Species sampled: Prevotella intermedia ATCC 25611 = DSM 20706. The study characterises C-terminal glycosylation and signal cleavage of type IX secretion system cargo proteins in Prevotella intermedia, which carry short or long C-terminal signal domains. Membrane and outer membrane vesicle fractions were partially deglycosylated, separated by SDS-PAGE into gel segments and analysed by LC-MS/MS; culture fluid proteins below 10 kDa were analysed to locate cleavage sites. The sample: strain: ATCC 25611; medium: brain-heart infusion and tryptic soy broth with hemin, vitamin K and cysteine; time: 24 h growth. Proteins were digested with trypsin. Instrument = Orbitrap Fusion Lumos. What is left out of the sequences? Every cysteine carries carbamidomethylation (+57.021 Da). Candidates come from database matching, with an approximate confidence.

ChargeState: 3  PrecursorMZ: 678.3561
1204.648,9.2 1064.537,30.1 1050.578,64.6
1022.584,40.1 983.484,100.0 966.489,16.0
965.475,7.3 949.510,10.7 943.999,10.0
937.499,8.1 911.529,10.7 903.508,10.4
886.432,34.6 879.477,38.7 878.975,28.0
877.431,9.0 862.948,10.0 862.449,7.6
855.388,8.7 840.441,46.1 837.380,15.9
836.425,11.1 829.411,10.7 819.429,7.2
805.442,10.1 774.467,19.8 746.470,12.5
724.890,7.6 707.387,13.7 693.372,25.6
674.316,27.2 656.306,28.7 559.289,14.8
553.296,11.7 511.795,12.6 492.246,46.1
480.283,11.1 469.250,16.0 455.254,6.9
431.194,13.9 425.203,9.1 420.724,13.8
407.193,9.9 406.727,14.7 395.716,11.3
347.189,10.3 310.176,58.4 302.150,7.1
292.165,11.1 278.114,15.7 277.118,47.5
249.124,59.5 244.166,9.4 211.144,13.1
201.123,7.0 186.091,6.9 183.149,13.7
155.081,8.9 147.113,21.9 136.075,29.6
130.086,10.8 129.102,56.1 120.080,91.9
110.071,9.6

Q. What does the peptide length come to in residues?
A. 16 amino acid residues.

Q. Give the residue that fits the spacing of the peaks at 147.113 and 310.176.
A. With a residue mass of 163.063, tyrosine (Y) matches the gap of 163.063.

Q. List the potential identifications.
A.
#1 FEFLRFPLPGFEKDYK [99%]

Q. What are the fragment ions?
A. y(1) = 147.11, y(2) = 310.18, y(3) = 425.20, y(4) = 553.30, y(6) = 829.41, y(7) = 886.43, y(8) = 983.48, y(8)++ = 492.25, y(13)++ = 805.44, y(14)++ = 878.98, b(2) = 277.12, b(5) = 693.37, b(5)++ = 347.19, b(6) = 840.44, b(6)++ = 420.72, b(7) = 937.50, b(7)++ = 469.25, b(8) = 1050.58, b(10) = 1204.65, b(14)++ = 862.45, y(1)-H2O = 129.10, y(1)-NH3 = 130.09, y(2)-H2O = 292.17, y(3)-H2O = 407.19, y(8)-H2O = 965.48, a(2) = 249.12, a(8) = 1022.58, int(PG) = 155.08, int(PL-CO) = 183.15, int(PL) = 211.14, int(PGF) = 302.15, int(PGFE) = 431.19, int(PGFEK) = 559.29, int(PGFEKD) = 674.32, immonium F = 120.08, immonium Y = 136.08, b(14)++ 13C = 862.95, y(14)++ 13C = 879.48

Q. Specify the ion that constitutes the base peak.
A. The peak at m/z 983.484 belongs to y(8), i.e. the last 8 residues (PGFEKDYK), charge 1+.

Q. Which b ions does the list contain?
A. b2, b5, b6, b7, b8, b10 and b14.